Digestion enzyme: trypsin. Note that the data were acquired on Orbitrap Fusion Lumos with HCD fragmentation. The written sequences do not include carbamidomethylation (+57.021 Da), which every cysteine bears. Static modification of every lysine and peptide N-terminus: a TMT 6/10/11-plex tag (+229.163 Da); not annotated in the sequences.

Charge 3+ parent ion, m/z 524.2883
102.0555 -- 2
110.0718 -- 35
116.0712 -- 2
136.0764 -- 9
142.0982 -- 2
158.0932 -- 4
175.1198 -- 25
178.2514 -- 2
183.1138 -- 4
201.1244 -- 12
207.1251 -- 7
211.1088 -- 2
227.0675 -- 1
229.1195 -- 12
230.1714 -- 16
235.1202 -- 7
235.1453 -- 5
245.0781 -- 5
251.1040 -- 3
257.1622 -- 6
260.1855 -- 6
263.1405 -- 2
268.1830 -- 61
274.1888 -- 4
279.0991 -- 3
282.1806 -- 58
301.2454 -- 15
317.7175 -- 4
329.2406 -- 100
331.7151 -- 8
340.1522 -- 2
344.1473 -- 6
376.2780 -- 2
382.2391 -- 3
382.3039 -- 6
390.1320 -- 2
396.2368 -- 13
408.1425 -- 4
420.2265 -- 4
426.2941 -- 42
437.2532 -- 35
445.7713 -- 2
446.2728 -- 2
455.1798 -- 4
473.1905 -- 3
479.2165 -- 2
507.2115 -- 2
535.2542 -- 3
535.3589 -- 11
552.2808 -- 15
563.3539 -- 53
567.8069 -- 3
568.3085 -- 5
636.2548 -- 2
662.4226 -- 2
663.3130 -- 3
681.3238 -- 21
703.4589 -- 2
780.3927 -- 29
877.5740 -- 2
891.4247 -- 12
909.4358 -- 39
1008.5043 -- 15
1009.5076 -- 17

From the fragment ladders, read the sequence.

The precursor appears at m/z 524.2883 with charge 3+; its neutral mass is 1569.843 Da.

For the y series, read from the C-terminus and start from water plus a proton (19.018):
y1 175.1198: +156.1020 = R
y2 274.1888: +99.0690 = V
y3 437.2532: +163.0644 = Y
y4 552.2808: +115.0276 = D
y5 681.3238: +129.0430 = E
y6 780.3927: +99.0689 = V
y7 909.4358: +129.0431 = E
y8 1008.5043: +99.0685 = V
What remains between the final y ion and the whole peptide (MH+)? 562.35 = a gap (residues unknown)

Reading the b ions from the N-terminus, with a proton (1.007) as the start:
b1 329.2406: +328.2333 = V with the terminal +229.16
b2 426.2941: +97.0535 = P
b3 563.3539: +137.0598 = H
b4 662.4226: +99.0687 = V

The matching sequence is VPHVEVEDYVR, which has a calculated mass of 1569.835 Da.

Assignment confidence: 99%
Ions assigned:
329.24,b1
282.18,b3++
563.35,b3
426.29,b2
909.44,y7
437.25,y3
110.07,imm H
780.39,y6
175.12,y1
681.32,y5
1009.51,y8 13C
230.17,intact tag
552.28,y4
1008.50,y8
301.25,a1
396.24,b5++
229.12,internal-VE
891.42,y7-H2O
201.12,internal-VE-CO
535.36,a3
136.08,imm Y
331.72,b4++
207.13,internal-PH-CO
235.12,internal-PH
257.16,y2-NH3
344.15,internal-VED
245.08,internal-ED
235.15,internal-YV-CO
158.09,y1-NH3
408.14,internal-EDY
274.19,y2
420.23,y3-NH3
567.81,b8++
663.31,y5-H2O
279.10,internal-DY
473.19,internal-EVED
251.10,internal-DY-CO
535.25,y4-NH3
507.21,internal-VEDY
211.11,internal-VE-H2O
263.14,internal-YV
445.77,b6++
102.06,imm E
662.42,b4
390.13,internal-EDY-H2O
227.07,internal-ED-H2O